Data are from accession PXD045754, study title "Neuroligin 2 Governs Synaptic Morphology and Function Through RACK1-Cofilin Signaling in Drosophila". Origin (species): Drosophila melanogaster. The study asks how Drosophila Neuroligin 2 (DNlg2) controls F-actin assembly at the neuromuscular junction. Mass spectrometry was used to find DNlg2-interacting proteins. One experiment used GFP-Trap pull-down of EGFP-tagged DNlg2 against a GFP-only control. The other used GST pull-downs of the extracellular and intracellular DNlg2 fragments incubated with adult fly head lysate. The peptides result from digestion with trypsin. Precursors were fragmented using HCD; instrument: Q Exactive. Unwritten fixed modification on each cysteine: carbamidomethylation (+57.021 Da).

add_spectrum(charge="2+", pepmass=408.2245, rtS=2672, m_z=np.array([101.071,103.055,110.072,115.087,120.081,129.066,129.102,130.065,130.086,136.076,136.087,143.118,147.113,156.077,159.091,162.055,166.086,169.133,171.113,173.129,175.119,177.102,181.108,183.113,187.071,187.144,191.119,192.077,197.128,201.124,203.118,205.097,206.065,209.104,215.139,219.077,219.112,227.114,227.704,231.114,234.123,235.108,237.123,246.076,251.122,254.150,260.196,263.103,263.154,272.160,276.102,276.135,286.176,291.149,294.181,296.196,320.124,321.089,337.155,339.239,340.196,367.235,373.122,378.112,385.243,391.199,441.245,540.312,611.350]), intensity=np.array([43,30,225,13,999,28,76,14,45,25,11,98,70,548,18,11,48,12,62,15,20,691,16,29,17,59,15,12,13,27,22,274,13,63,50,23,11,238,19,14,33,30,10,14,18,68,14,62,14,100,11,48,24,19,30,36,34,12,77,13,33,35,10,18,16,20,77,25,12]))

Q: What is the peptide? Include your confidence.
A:
1. GFAVTLAH (almost certain, 99%)

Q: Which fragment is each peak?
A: imm(H) = 110.072; imm(F) = 120.081; int. AV-CO = 143.118; y1 = 156.077; int. AV = 171.113; int. VT-CO = 173.129; a2 = 177.102; int. VT-H2O = 183.113; int. TL-CO = 187.144; int. FA-CO = 191.119; int. TL-H2O = 197.128; int. VT = 201.124; b2 = 205.097; y2-H2O = 209.104; int. TL = 215.139; int. FA = 219.112; y2 = 227.114; int. AVT-H2O = 254.150; int. AVT = 272.160; b3 = 276.135; int. TLA = 286.176; y3 = 340.196; int. AVTL = 385.243; y4 = 441.245; y5 = 540.312; y6 = 611.350

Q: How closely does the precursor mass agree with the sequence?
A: The m/z calculates to 408.2241, so the error is +0.9 ppm.